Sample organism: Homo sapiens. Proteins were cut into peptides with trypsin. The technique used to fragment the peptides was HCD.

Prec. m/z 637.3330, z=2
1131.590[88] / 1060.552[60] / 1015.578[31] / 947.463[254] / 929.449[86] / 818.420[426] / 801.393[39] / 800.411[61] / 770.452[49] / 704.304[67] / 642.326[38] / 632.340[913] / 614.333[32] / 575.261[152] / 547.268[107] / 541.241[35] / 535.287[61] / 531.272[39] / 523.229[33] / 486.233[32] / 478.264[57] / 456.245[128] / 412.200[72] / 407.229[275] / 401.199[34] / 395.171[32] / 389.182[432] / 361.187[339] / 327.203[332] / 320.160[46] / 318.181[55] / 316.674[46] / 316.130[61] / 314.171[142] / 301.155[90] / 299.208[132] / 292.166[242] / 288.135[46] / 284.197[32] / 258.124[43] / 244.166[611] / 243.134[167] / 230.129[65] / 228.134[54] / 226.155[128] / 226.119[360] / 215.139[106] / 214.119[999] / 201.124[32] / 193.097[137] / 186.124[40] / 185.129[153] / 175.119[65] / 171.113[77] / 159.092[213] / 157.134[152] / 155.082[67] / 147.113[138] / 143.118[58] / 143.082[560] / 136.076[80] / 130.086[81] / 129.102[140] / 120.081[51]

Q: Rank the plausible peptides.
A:
- (+43.01)-VAIEWPGAYPK (0.99)

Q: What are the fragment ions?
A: 129.102 is y1-H2O; 130.086 is y1-NH3; 136.076 is immonium Y; 143.082 is b1; 147.113 is y1; 155.082 is internal PG; 157.134 is internal AI-CO; 159.092 is immonium W; 185.129 is internal AI; 186.124 is a2; 214.119 is b2; 215.139 is internal IE-CO; 226.119 is internal PGA; 226.155 is y2-H2O; 243.134 is internal IE; 244.166 is y2; 288.135 is internal EW-CO; 299.208 is a3; 314.171 is internal AIE; 316.130 is internal EW; 316.674 is y6(2+); 327.203 is b3; 389.182 is internal PGAY; 401.199 is y7-NH3(2+); 407.229 is y3; 412.200 is internal WPGA; 456.245 is b4; 478.264 is y4; 486.233 is internal PGAYP; 535.287 is y5; 614.333 is a5; 632.340 is y6; 642.326 is b5; 801.393 is y7-NH3; 818.420 is y7; 929.449 is y8-H2O; 947.463 is y8; 1060.552 is y9; 1131.590 is y10

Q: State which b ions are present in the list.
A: b1, b2, b3, b4 and b5.

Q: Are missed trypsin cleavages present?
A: None present.

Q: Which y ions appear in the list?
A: y1, y2, y3, y4, y5, y6, y7, y8, y9 and y10.